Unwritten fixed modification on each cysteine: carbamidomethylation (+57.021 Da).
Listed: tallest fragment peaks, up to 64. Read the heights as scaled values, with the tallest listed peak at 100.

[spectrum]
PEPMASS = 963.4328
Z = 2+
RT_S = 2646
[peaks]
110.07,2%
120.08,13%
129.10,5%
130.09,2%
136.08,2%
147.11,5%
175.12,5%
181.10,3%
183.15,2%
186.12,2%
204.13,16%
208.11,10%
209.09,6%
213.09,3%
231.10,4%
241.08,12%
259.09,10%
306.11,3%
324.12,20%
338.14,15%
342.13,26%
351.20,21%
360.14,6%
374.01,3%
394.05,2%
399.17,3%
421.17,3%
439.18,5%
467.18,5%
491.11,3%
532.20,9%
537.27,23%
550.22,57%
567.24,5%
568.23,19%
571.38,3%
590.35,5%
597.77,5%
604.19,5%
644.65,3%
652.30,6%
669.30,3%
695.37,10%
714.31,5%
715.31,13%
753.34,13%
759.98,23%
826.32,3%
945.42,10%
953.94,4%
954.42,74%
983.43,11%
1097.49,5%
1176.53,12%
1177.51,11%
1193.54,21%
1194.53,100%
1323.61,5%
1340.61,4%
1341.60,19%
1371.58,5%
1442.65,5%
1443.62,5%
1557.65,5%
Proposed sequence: QPEETFPNTETN[+0.9840]GEFGK - 99%
Modified residues: deamidation on N12 | Calculated mass: 1924.8327 Da | Error: +9.5 ppm | Intensity explained: 69% | Protein: Heterogeneous nuclear ribonucleoprotein K (HNRNPK, P61978) | Protein positions: 5-21
Ion assignments: 147.11 is y1, 204.13 is y2, 351.20 is y3, 537.27 is y5, 652.30 is y6, 753.34 is y7, 983.43 is y9, 1097.49 is y10, 1194.53 is y11, 597.77 is y11(2+), 1341.60 is y12, 1442.65 is y13, 129.10 is y1-18, 130.09 is y1-17, 186.12 is y2-18, 1176.53 is y11-18, 1177.51 is y11-17, 208.11 is b2-18, 209.09 is b2-17, 338.14 is b3-17, 467.18 is b4-17, 567.24 is b5-18, 568.23 is b5-17, 714.31 is b6-18, 715.31 is b6-17, 1371.58 is b12-18, 1557.65 is b14-18, 954.42 is precursor-18(2+), 213.09 is int. ET-18, 231.10 is int. ET, 241.08 is int. EE-18, 259.09 is int. EE, 342.13 is int. EET-18, 360.14 is int. EET, 120.08 is Imm-F

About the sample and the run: Taxonomy: Homo sapiens. Fragmented by HCD.